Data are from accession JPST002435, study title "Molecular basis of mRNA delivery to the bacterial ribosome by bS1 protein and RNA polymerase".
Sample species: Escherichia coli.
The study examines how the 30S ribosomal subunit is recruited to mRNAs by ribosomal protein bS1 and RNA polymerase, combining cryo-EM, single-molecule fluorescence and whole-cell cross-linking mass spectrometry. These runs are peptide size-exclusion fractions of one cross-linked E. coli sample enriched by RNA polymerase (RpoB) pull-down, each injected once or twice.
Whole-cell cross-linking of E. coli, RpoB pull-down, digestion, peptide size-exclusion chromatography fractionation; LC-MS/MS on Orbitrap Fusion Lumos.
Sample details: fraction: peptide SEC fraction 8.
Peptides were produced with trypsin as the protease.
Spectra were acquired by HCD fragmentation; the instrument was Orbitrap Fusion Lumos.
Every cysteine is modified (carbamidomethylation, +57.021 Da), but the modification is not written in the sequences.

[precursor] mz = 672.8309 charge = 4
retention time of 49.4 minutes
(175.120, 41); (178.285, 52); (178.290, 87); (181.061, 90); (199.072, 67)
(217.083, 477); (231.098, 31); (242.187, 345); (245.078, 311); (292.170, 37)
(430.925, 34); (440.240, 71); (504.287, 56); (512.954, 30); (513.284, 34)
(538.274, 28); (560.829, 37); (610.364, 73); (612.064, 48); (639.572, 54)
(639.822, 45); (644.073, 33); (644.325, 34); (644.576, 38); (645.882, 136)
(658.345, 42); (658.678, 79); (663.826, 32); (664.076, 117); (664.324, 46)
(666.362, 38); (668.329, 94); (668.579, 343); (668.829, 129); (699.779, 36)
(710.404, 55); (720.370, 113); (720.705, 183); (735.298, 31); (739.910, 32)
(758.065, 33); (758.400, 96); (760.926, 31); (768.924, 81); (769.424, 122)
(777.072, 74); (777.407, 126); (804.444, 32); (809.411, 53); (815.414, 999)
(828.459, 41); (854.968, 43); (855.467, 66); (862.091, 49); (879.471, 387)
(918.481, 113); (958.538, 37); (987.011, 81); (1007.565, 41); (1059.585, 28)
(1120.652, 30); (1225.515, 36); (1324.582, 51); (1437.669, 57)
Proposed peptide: DEN[+0.9840]GIWHGEETEAVLKPEIVHER - 50%; else DEN[+0.9840]GIWHGEETEAVLKPELVHER - 50%
Leucine and isoleucine cannot be told apart here.
Observed mass: 2687.294 Da
Ion assignments (top candidate):
- y1, 175.120
- a2, 217.083
- internal ET, 231.098
- internal LK, 242.187
- b2, 245.078
- y11+++, 430.925
- y7++, 440.240
- y8++, 504.287
- y9++, 560.829
- y10++, 610.364
- y22++++, 644.073
- y22++++ M+1, 644.325
- y22++++ M+2, 644.576
- y11++, 645.882
- y17+++, 658.345
- y17+++ M+1, 658.678
- precursor-H2O++++, 668.329
- precursor-NH3++++, 668.579
- precursor-NH3++++ M+1, 668.829
- b12++, 699.779
- y12++, 710.404
- y18+++, 720.370
- y18+++ M+1, 720.705
- b13++, 735.298
- y19+++, 758.065
- y13++, 760.926
- y20+++, 777.072
- y20+++ M+1, 777.407
- y21+++, 815.414
- y7, 879.471
- y16++, 918.481
- y17++, 987.011
- y8, 1007.565
- y9, 1120.652